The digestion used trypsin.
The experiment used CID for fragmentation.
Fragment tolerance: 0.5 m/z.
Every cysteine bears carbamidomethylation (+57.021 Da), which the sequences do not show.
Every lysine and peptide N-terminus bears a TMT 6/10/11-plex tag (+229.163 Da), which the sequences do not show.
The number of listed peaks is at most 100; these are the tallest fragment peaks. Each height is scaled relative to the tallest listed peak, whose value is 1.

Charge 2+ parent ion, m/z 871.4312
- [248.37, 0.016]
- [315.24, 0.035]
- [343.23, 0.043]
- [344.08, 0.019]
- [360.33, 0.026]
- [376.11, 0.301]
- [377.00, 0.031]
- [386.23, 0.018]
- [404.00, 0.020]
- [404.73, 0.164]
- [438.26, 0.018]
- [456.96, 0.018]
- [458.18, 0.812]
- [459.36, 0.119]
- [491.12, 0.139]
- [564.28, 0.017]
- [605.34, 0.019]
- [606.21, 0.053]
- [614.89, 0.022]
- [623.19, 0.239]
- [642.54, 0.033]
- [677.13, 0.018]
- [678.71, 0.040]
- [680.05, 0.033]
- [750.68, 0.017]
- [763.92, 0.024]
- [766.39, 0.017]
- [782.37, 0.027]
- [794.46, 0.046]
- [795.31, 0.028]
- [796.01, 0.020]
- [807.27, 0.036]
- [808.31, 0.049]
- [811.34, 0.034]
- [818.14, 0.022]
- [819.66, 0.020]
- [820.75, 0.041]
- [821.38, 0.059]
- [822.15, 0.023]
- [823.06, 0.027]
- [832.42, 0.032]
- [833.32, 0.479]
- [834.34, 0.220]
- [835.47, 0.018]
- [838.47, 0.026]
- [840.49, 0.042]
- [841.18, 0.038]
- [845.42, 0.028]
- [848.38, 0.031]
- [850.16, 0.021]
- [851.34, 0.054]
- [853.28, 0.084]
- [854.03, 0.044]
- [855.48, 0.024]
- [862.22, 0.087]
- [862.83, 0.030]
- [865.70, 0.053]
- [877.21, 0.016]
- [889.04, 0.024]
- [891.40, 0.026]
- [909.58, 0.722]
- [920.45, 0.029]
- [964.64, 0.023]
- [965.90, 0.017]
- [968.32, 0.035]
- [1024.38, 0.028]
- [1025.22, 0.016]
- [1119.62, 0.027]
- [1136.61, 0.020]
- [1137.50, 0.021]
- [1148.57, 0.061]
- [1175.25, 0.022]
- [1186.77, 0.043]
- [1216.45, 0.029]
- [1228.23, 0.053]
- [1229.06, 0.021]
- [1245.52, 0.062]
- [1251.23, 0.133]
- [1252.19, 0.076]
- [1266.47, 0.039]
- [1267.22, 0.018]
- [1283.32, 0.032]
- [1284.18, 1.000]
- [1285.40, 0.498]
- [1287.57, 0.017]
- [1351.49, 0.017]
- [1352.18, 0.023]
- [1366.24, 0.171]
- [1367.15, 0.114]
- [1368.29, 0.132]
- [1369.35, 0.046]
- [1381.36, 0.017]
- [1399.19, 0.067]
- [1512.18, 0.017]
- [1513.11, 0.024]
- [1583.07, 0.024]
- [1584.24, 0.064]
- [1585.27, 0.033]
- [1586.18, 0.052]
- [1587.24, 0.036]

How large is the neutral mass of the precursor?
Applying (m/z − 1.00728) × 2 yields 1740.848 Da.

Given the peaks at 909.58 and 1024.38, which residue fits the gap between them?
Gap: 114.80 | Match: aspartate (D) | Residue mass: 115.03

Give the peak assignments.
315.24 a1, 343.23 b1, 376.11 y1, 377.00 y1 13C, 458.18 b2, 459.36 b2 13C, 491.12 y2, 606.21 y3, 833.32 b5, 834.34 b5 13C, 862.22 precursor-H2O^2, 891.40 y6-H2O, 909.58 y6, 920.45 b6, 1024.38 y7, 1025.22 y7 13C, 1251.23 b9, 1252.19 b9 13C, 1266.47 y9-H2O, 1284.18 y9, 1366.24 b10, 1367.15 b10 13C

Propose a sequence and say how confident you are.
LDPYDSSEDDK (confident, 99%)

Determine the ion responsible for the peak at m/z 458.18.
m/z 458.18 is identified as b2, representing the first 2 residues (LD), charge 1+.

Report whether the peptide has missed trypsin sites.
Zero missed sites.